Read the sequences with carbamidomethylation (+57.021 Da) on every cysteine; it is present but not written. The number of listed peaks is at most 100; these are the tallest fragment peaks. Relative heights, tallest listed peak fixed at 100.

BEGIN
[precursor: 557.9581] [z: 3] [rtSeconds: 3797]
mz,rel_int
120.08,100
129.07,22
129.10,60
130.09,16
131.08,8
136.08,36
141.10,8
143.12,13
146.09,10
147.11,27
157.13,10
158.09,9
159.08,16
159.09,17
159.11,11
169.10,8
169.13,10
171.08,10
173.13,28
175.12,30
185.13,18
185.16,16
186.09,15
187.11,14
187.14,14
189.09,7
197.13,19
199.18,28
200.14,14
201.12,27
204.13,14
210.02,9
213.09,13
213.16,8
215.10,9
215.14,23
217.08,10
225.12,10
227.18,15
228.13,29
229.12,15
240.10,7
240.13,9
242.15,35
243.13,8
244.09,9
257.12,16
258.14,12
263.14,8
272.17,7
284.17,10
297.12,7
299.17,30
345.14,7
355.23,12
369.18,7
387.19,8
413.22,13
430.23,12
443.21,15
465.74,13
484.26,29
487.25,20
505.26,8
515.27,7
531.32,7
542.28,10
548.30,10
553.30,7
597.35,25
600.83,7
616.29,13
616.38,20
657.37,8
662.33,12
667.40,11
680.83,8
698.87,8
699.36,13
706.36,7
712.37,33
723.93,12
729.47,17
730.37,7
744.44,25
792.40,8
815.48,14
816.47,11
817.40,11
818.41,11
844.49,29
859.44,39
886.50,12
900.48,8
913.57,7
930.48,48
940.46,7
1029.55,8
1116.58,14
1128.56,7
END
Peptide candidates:
1. AGQQGLSVAFDLATHR selected as M+1 [90%]
PTMs: none; Calculated monoisotopic mass: 1669.8536 Da; Cleavages seen: 11 of 15; Source protein: Methylmalonyl-CoA mutase, mitochondrial (MMUT, P22033); Position in protein: 129-144; Protein's organism: Homo sapiens; Observed mass: 1670.852 Da (M+1 peak)
Fragment matches:
mz,ion
175.12,y(1)
413.22,y(3)
484.26,y(4)
597.35,y(5)
712.37,y(6)
859.44,y(7)
430.23,y(7)^2
930.48,y(8)
465.74,y(8)^2
1029.55,y(9)
515.27,y(9)^2
1116.58,y(10)
129.07,b(2)
257.12,b(3)
158.09,y(1)-NH3
698.87,y(13)-H2O^2
699.36,y(13)-NH3^2
240.10,b(3)-NH3
240.13,internal GLS-H2O
258.14,internal GLS
299.17,internal QGL
120.08,immonium F

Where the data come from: Species: Homo sapiens. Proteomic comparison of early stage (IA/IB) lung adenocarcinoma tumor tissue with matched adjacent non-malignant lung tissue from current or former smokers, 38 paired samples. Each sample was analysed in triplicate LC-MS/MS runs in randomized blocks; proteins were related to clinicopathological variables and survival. Conditions of this sample: material: lung tissue; clinical group: lung adenocarcinoma tumor; method: nanoLC-MS/MS, Q Exactive Plus, data-dependent, label-free. Digestion protease: trypsin. For these spectra the fragmentation method was HCD.